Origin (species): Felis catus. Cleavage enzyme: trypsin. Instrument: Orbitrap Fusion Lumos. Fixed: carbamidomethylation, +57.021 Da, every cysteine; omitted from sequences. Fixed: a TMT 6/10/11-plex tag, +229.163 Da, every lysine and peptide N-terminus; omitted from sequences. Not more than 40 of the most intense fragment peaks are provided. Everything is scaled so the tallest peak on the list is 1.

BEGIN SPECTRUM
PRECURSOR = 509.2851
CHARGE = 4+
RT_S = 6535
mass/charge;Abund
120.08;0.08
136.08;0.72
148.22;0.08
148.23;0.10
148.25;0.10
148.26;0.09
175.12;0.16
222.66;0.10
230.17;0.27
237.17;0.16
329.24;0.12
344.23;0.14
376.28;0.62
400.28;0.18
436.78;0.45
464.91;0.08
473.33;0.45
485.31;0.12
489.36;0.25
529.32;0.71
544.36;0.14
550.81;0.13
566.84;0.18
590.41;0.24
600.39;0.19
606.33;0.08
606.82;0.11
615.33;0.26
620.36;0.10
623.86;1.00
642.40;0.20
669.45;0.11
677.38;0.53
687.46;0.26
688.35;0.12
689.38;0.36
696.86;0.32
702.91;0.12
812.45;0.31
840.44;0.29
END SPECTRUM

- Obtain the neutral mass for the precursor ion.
  First m/z − 1.00728, then × 4: 2033.111 Da.

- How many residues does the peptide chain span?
  14 residues.

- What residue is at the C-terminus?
  It is arginine (R).

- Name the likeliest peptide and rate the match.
  VAEIYEEELRELRR
Estimated probability: 99%

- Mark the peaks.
  136.08  imm(Y)
175.12  y1
222.66  y3²⁺
230.17  tag ion
329.24  b1
400.28  b2
464.91  y10³⁺
529.32  b3
550.81  y8²⁺
606.33  y9-H2O²⁺
606.82  y9-NH3²⁺
615.33  y9²⁺
642.40  b4
688.35  y10-NH3²⁺
696.86  y10²⁺

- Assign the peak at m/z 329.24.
  mz=329.24; ion=b1; description=the first residue (V), charge 1+

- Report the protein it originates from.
  Desmin (DES, A0ABI7XZW9), residues 195 to 208.

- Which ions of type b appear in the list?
  b1, b2, b3 and b4.